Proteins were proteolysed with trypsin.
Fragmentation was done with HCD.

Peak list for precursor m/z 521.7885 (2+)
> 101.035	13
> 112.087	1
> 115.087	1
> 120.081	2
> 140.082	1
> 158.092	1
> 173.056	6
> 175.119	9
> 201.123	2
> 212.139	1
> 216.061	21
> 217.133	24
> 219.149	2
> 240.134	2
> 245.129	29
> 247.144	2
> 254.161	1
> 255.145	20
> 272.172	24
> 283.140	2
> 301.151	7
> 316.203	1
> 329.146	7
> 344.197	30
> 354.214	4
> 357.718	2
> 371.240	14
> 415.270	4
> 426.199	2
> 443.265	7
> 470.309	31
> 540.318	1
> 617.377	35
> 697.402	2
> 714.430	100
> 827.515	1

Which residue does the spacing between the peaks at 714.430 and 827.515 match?
Difference 113.085, in line with leucine or isoleucine (L/I) (residue mass 113.084).

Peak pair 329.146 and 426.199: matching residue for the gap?
Spacing 97.053 -> proline (P), residue mass 97.053.

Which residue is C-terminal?
Arginine (R).

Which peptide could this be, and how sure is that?
[+43.0058]-GDLPFVVPR
Est. probability: 0.99

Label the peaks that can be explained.
b_1 101.035
immonium R-NH3 112.087
immonium F 120.081
y_1-NH3 158.092
y_1 175.119
b_2 216.061
int PF-CO 217.133
int FV-CO 219.149
int PF 245.129
int FV 247.144
y_2-H2O 254.161
y_2-NH3 255.145
y_2 272.172
a_3 301.151
b_3 329.146
int PFV 344.197
y_3-NH3 354.214
y_6^2+ 357.718
y_3 371.240
b_4 426.199
int PFVV 443.265
y_4 470.309
int PFVVP 540.318
y_5 617.377
y_6-NH3 697.402
y_6 714.430
y_7 827.515

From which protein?
Myosin-9 (MYH9, P35579), residues 1924 to 1932.